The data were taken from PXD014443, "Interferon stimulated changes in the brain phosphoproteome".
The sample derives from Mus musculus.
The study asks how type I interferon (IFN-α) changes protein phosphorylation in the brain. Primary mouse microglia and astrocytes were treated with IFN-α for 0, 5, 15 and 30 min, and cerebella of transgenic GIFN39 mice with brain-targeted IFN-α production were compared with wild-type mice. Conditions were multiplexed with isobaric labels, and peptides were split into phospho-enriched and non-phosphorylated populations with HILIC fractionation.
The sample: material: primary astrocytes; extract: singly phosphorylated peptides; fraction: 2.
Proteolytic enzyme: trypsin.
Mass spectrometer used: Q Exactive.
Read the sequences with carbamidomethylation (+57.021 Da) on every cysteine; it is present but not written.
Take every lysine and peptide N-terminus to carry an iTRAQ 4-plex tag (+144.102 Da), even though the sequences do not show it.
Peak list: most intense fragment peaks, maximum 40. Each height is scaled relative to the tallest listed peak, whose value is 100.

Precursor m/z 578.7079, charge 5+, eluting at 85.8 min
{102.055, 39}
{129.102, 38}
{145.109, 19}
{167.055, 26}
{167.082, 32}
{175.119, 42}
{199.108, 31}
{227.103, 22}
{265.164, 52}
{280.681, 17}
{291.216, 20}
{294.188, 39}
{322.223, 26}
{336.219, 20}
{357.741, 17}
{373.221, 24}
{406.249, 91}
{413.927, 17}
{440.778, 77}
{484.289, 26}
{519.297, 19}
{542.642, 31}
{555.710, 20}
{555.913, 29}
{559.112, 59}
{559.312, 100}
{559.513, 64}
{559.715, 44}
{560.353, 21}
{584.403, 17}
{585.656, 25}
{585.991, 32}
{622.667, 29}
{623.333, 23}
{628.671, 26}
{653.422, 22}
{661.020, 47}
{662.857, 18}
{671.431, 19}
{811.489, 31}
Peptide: RILGSAS(ph)PEEEQEKPILDRPTR, 0.98
Modified residues: phosphorylation on S7; Elemental formula: C115[13C]6H206N35[15N]2O42P; Calculated monoisotopic mass: 2888.5001 Da; Bonds covered: 11 of 21; Protein match: SUZ RNA-binding domain-containing (Szrd1, Q6NXN1)
Ion assignments:
559.31	p-H3PO4^5 13C
406.25	b7-H3PO4^2
559.51	p-H3PO4^5 13C2
559.11	p-H3PO4^5
265.16	y4^2
661.02	y15^3
559.72	p-H3PO4^5 13C3
175.12	y1
102.06	imm E
585.99	y13^3 13C
542.64	y12^3
811.49	b7-H3PO4
199.11	internal PT
628.67	y14^3
484.29	y8^2
585.66	y13^3
373.22	y3
227.10	internal PE
653.42	b5-H2O
336.22	b5^2
671.43	b5
145.11	intact tag
519.30	b9-H3PO4^2
413.93	y9^3
584.40	b4